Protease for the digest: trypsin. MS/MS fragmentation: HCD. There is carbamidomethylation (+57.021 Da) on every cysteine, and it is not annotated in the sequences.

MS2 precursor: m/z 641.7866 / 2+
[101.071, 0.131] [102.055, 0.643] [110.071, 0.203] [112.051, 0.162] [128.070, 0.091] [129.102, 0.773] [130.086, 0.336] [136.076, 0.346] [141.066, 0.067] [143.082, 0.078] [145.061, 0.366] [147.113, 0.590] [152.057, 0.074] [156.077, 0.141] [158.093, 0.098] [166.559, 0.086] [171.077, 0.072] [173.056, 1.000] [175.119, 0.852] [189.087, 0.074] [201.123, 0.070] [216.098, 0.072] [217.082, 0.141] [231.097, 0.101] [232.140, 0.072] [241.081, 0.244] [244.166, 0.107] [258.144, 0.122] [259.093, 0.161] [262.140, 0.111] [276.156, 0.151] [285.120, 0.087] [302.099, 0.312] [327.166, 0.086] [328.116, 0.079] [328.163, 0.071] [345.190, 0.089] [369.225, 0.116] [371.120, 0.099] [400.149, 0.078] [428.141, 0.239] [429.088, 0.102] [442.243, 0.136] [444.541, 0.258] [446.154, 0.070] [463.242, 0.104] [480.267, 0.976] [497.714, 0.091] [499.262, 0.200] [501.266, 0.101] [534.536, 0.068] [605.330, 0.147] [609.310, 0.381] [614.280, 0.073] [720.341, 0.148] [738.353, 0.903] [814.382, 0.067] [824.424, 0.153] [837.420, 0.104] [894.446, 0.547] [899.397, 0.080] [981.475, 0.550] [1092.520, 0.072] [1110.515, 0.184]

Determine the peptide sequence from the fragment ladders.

The precursor sits at m/z 641.7866 with charge 2+, so the neutral mass is 1281.559 Da.

y-ion ladder, read starting at the C-terminus, from H2O plus a proton (19.018):
y1 175.119: +156.101 = R
y? 480.267: +305.148 = an unread stretch
y? 609.310: +129.043 = E
y? 738.353: +129.043 = E
y? 837.420: +99.067 = V
y? 894.446: +57.026 = G
y? 981.475: +87.029 = S
y? 1110.515: +129.040 = E
Interval from the last y ion to the full peptide (MH+): 172.05 = a mass that would fit D + G

b ions read from the N-terminal end; the starting point is a proton (1.007):
b? 173.056: +172.049 = a mass that would fit D + G
b? 302.099: +129.043 = E
b? 446.154: +144.055 = a mass that would fit G + S

Putting the steps together: [172.049]ESGVEE[305.148]R. This is not a full sequence.

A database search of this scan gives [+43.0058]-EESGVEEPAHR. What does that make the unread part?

The gap of 172.049 is [+43.0058]-E, calculated 172.048.
The gap of 305.148 is PAH, calculated 305.149.
Calculated mass 1281.559 Da; observed 1281.559 Da.

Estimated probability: 99%
Marked peaks:
102.055,Imm-E
110.071,Imm-H
145.061,a1+
158.093,y1-NH3+
173.056,b1+
175.119,y1+
189.087,int ES-CO
217.082,int ES
231.097,int EE-CO
241.081,int EE-H2O
259.093,int EE
302.099,b2+
371.120,b3-H2O+
428.141,b4-H2O+
446.154,b4+
463.242,y4-NH3+
480.267,y4+
609.310,y5+
720.341,y6-H2O+
738.353,y6+
837.420,y7+
894.446,y8+
981.475,y9+
1110.515,y10+